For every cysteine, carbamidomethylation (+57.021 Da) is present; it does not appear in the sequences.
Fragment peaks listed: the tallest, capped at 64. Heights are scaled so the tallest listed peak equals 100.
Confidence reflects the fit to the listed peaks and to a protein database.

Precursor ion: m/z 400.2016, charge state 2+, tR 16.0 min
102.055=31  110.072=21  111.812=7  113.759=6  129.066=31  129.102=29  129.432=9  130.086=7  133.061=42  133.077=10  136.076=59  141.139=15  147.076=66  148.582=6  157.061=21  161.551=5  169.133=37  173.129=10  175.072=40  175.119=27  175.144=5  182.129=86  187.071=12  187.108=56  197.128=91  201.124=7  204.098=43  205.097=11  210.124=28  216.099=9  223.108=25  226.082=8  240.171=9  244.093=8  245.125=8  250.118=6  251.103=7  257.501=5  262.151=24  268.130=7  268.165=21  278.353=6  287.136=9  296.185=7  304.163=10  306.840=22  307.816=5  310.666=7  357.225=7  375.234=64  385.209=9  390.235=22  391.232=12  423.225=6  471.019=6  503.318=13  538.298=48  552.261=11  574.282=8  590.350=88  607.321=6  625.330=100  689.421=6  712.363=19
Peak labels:
175.12,y1
262.15,y2
375.23,y3
538.30,y4
625.33,y5
712.36,y6
175.07,b2
245.13,y2-NH3
357.23,y3-H2O
607.32,y5-H2O
304.16,y5-H2O²⁺
157.06,b2-H2O
244.09,b3-H2O
147.08,a2
136.08,imm(Y)
Suggested sequence: SSSYLSR
Assignment confidence: 99%
Elemental formula: C33H54N10O13
Calculated mass: 798.3872 Da
Bond coverage: 6 of 6
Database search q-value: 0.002
From protein: Keratin, type I cytoskeletal 9 (KRT9, P35527)
Residues: 7-13

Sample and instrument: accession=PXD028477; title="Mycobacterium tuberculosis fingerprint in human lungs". Organisms in this study: Homo sapiens and Mycobacterium tuberculosis H37Rv. The digest was prepared with trypsin. These spectra were measured on Q Exactive HF-X.